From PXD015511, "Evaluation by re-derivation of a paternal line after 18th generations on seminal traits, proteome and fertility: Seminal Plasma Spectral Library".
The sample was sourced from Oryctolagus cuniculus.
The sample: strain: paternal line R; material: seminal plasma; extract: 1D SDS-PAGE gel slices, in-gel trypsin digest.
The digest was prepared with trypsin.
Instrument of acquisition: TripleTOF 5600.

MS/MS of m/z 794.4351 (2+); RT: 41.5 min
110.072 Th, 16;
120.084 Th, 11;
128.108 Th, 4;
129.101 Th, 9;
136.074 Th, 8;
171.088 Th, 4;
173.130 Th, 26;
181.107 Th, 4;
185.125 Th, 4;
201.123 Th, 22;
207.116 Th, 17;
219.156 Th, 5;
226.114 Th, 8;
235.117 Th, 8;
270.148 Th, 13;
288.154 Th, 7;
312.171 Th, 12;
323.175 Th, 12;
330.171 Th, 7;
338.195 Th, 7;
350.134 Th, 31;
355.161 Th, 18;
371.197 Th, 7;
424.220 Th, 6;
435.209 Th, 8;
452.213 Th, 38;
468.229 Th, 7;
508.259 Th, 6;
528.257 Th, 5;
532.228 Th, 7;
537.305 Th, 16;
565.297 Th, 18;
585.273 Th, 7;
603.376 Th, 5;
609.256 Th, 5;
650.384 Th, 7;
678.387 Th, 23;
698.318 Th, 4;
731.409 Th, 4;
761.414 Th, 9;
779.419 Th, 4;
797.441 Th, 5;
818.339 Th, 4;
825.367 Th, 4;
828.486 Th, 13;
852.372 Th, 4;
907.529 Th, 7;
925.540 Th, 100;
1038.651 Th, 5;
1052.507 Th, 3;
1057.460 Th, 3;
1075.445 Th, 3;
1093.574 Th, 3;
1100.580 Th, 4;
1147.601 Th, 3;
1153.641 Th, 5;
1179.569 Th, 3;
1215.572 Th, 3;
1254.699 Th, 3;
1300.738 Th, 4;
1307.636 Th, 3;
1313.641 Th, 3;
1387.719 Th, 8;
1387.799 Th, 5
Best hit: TVSFDIPPQEILTK [probable, 90%]
PTMs: none
Source protein: Stomatin (STOM, G1SPP0)
Location: 98-111
Observed mass: 1586.856 Da
Ions assigned: y1-H2O+ (129.101) | a2+ (173.130) | b2+ (201.123) | b3-H2O+ (270.148) | b3+ (288.154) | int(PPQ) (323.175) | int(SFD) (350.134) | int(PQE) (355.161) | int(QEI) (371.197) | int(PPQE) (452.213) | int(PPQEI) (565.297) | y5+ (603.376) | int(PPQEIL) (678.387) | y7+ (828.486) | y8-H2O+ (907.529) | y8+ (925.540) | y10+ (1153.641) | y11+ (1300.738)